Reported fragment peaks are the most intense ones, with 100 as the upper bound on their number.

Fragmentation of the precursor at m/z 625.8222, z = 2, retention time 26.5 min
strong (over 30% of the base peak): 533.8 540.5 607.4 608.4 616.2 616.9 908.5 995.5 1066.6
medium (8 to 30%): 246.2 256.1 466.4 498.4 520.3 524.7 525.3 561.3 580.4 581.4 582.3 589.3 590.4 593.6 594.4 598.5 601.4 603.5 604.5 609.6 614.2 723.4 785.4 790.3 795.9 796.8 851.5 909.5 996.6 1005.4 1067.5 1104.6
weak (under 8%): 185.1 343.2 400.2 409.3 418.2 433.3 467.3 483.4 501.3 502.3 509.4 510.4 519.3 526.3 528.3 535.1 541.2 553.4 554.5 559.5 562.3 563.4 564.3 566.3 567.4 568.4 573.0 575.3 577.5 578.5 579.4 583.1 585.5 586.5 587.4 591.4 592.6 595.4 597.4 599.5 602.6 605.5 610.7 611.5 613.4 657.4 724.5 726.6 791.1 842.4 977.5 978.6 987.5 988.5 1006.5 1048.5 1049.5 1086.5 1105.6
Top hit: ALASGQEQGYVK (prob. 0.99)
Modified residues: none
Calculated mass: 1249.6303 Da
Error: -0.3 ppm
Bond coverage: 11 of 11
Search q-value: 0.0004
Source protein: Dihydrolipoyl dehydrogenase (acoL, Q18CC1)
Peak identities:
prec-H2O^2	616.9
y10^2	533.8
y9	995.5
y10	1066.6
y8	908.5
y11-H2O^2	581.4
y5	594.4
b10	1005.4
b11	1104.6
y6	723.4
y4	466.4
y11^2	590.4
y7	851.5
y10 M+1	1067.5
y9 M+1	996.6
y9^2	498.4
b8	785.4
y2	246.2
y8 M+1	909.5
b3	256.1
y5 M+1	595.4
b7	657.4
b6-H2O	510.4
b6	528.3
y3	409.3
b10-H2O	987.5
b10 M+1	1006.5
y6 M+1	724.5
b4	343.2
b11-H2O	1086.5
b11 M+1	1105.6
b5	400.2
y9-NH3	978.6
y4 M+1	467.3
b9	842.4
y10-NH3	1049.5
y10-H2O	1048.5

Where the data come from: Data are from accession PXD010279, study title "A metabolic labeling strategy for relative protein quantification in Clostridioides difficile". Sample from Clostridioides difficile 630. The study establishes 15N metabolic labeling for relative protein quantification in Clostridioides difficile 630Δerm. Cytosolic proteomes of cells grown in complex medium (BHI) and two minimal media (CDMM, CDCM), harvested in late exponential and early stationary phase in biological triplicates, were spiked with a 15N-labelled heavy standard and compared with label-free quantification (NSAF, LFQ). Conditions of this sample: strain: 630Δerm; material: cells; extract: cytosolic protein fraction; medium: brain heart infusion (BHI) complex medium; time: early stationary phase; internal standard: 15N-labelled cells grown on 15N-CDCM. The proteins underwent trypsin digestion. Precursors were fragmented using CID; instrument: LTQ Orbitrap Velos. Low-resolution MS/MS; allow 0.5 m/z on fragment masses.